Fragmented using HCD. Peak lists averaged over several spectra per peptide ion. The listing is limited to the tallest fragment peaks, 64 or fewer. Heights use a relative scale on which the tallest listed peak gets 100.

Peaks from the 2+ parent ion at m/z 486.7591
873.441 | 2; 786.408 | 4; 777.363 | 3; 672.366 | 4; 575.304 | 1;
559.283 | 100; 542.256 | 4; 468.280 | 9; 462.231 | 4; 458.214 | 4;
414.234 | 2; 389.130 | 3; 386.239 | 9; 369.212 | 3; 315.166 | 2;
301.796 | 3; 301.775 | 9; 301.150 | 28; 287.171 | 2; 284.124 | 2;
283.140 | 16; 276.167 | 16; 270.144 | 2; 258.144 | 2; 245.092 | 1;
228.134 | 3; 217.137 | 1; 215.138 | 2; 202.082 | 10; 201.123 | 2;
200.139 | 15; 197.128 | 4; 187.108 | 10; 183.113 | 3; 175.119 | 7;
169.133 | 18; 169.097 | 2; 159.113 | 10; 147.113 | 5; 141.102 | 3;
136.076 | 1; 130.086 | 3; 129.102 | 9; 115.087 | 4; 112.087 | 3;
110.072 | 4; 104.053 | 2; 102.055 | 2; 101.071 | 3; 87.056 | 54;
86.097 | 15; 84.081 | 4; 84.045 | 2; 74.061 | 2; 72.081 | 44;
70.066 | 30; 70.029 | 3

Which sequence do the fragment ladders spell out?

For precursor m/z 486.7591 and charge 2+: neutral mass 971.504 Da.

Reading from the C-terminal end, the y series starts at water plus a proton (19.018):
y1 175.119: +156.101 = R
y2 276.167: +101.048 = T
y ion 462.231: +186.064 = a gap that could be W, or A + D, or E + G
y ion 559.283: +97.052 = P
y ion 672.366: +113.083 = L/I
y ion 786.408: +114.042 = N
y ion 873.441: +87.033 = S
Last y -> MH+ (whole peptide): 99.07 = V

Reading the b ions from the N-terminus, with a proton (1.007) as the start:
b2 187.108: +186.101 = a gap that could be S + V
b3 301.150: +114.042 = N
b4 414.234: +113.084 = L/I

That gives VSNLP[186.064 Da]TR; these steps do not settle the rest. Mass does not tell L from I, so L stands for either.

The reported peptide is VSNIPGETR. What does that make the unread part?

The gap of 186.064 is GE, calculated 186.064.
The whole peptide comes to 971.504 Da, against 971.504 measured.

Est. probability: 99%
Annotated peaks: 559.283 (y5), 87.056 (Imm-N), 72.081 (Imm-V), 70.066 (Imm-P), 301.150 (b3), 283.140 (b3-H2O), 276.167 (y2), 86.097 (Imm-L/I), 200.139 (internal-NI-CO), 159.113 (a2), 202.082 (internal-SN), 187.108 (b2), 386.239 (a4), 175.119 (y1), 786.408 (y7), 462.231 (y4), 672.366 (y6), 542.256 (y5-NH3), 112.087 (Imm-R-NH3), 228.134 (internal-NI), 414.234 (b4), 284.124 (b3-NH3), 169.097 (b2-H2O), 315.166 (internal-SNI), 84.045 (Imm-E-H2O), 102.055 (Imm-E), 74.061 (Imm-T), 873.441 (y8)